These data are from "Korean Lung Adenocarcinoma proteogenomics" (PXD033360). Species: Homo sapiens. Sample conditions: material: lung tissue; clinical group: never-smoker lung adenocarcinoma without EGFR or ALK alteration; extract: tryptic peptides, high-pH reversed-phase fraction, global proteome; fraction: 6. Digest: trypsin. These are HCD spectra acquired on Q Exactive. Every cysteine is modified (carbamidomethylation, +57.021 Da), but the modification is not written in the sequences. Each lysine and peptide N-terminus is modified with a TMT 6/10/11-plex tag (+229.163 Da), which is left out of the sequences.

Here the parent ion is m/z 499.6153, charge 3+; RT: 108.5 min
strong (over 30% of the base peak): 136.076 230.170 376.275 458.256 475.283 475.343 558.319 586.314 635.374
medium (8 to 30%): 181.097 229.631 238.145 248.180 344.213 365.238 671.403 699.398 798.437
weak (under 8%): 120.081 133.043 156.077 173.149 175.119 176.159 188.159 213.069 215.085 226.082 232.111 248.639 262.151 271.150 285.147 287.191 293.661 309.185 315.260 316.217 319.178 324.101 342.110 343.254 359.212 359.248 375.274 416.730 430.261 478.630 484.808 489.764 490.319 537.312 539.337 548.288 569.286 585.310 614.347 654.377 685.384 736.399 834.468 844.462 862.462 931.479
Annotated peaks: imm. C(cam) (133.043), imm. Y (136.076), intact tag (230.170), b1 (287.191), a2 (316.217), internal-YC (324.101), b2 (344.213), y1-17 (359.248), y1 (376.275), a3 (430.261), b3 (458.256), y2 (475.343), a4 (558.319), b4-17 (569.286), b4 (586.314), y3 (635.374), a5 (671.403), b5 (699.398), y4 (798.437), a6 (834.468), b6 (862.462)
Hits: {"GGNQLYCVK": "near certain"}
Mods: only the fixed ones
Chemical formula: C60[13C]8H111N15[15N]2O18S
Theoretical neutral mass: 1495.8223 Da
Mass error: +1.2 ppm
From protein: Complement component C6 (C6, P13671)
Protein positions: 891-899
Observed mass: 1495.824 Da
Stretches of unproven order: none